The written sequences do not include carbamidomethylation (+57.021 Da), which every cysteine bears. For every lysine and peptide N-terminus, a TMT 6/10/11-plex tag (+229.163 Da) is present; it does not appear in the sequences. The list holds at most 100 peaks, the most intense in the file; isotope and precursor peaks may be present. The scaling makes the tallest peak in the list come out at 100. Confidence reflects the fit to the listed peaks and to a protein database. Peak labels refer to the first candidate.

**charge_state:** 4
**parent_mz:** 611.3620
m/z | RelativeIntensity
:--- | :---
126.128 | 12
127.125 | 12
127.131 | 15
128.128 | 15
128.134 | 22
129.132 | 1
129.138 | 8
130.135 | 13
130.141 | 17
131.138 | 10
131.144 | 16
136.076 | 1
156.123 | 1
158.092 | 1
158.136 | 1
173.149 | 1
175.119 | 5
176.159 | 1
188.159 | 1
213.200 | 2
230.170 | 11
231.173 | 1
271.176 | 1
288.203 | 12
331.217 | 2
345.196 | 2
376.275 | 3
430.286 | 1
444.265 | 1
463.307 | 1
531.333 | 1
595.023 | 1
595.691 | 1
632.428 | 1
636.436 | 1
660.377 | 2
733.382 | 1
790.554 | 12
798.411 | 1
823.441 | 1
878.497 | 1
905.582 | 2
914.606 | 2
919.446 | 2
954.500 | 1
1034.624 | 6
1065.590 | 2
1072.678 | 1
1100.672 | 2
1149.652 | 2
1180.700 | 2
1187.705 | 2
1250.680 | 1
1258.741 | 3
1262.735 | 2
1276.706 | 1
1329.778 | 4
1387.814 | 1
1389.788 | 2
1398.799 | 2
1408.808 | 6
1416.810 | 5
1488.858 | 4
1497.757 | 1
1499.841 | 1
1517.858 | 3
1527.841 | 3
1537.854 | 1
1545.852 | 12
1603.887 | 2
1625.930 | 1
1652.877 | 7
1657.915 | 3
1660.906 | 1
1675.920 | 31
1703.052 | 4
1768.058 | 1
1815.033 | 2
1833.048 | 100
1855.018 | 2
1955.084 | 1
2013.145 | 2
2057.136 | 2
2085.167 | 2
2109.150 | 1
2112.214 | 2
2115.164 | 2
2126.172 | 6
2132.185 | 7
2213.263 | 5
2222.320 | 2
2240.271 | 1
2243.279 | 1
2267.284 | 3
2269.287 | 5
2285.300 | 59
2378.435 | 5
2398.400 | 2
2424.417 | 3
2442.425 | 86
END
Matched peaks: 376.275 -> y1, 790.554 -> y3, 905.582 -> y4, 1034.624 -> y5, 1149.652 -> y6, 1262.735 -> y7, 595.023 -> y9³⁺, 2013.145 -> y11, 2112.214 -> y12, 331.217 -> b1, 430.286 -> b2, 531.333 -> b3, 660.377 -> b4, 823.441 -> b5, 1180.700 -> b6, 1408.808 -> b8, 1537.854 -> b9, 1652.877 -> b10, 2442.425 -> precursor, 136.076 -> imm Y, 230.170 -> tag ion, 126.128 -> reporter ion, 127.125 -> reporter ion, 127.131 -> reporter ion, 128.128 -> reporter ion, 128.134 -> reporter ion, 129.132 -> reporter ion, 129.138 -> reporter ion, 130.135 -> reporter ion, 130.141 -> reporter ion, 131.138 -> reporter ion, 131.144 -> reporter ion, 231.173 -> tag ion isotope
Interpretation: TVTEYKIDEDGKK (90%)
PTMs: only the fixed ones
Molecular formula: C98[13C]16H188N20[15N]4O33
Calculated mass: 2441.4189 Da
Explained intensity: 46%
Protein match: Eukaryotic translation initiation factor 3 subunit G (EIF3G, O75821)
Residues: 66-78
Observed mass: 2441.419 Da
Stretches of unproven order: G11-K12

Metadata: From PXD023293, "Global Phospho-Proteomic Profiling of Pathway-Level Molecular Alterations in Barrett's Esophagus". Sample: Homo sapiens. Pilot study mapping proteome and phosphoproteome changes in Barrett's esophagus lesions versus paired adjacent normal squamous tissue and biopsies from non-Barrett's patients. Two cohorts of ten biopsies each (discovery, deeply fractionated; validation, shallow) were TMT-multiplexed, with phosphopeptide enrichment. Recorded for this sample: material: esophageal biopsy; multiplexed: Barrett's esophagus, paired adjacent normal and non-Barrett's control biopsies. Digestion of the proteins employed trypsin. Spectra were acquired on Q Exactive HF-X. Fragments with a clear isotope pattern were recalculated as singly charged ions.